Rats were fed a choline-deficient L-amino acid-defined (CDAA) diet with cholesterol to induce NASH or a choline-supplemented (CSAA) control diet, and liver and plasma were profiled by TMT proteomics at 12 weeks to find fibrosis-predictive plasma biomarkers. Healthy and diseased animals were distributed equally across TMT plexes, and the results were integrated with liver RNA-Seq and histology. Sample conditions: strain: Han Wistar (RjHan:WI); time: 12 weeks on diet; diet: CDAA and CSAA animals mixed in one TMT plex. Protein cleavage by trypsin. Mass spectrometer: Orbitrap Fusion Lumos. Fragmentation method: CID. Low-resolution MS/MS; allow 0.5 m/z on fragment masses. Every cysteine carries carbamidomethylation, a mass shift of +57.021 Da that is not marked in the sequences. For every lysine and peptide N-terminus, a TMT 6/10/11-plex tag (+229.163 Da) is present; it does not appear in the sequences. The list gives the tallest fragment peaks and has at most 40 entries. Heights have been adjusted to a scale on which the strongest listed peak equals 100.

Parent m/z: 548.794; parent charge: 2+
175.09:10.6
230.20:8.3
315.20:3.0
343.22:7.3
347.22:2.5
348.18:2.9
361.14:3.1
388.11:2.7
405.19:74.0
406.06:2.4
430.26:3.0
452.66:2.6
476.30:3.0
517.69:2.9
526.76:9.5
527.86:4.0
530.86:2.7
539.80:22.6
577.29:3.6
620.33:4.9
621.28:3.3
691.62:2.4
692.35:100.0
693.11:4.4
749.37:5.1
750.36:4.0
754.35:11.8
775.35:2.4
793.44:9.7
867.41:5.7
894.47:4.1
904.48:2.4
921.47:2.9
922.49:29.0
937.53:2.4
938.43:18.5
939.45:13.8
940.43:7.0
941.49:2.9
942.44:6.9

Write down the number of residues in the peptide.
Number of residues: 7.

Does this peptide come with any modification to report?
No reportable modification.

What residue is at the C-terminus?
Arginine, written R.

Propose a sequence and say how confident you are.
1. LSFDTER (0.99)

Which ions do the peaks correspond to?
175.09 [y1], 405.19 [y3], 754.35 [y6], 343.22 [b1], 430.26 [b2], 577.29 [b3], 692.35 [b4], 793.44 [b5], 922.49 [b6], 388.11 [y3-NH3], 775.35 [b5-H2O], 904.48 [b6-H2O], 315.20 [a1], 894.47 [a6], 539.80 [precursor-H2O(2+)], 406.06 [y3 isotope]

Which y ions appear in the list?
y1, y3 and y6.

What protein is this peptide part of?
5-hydroxyisourate hydrolase (RGD1309350_predicted, A6HXK1), residues 109 to 115 (not unique: other genes encoding it, 1).

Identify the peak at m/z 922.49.
m/z: 922.49 | Ion: b6 | Description: the first 6 residues (LSFDTE), charge 1+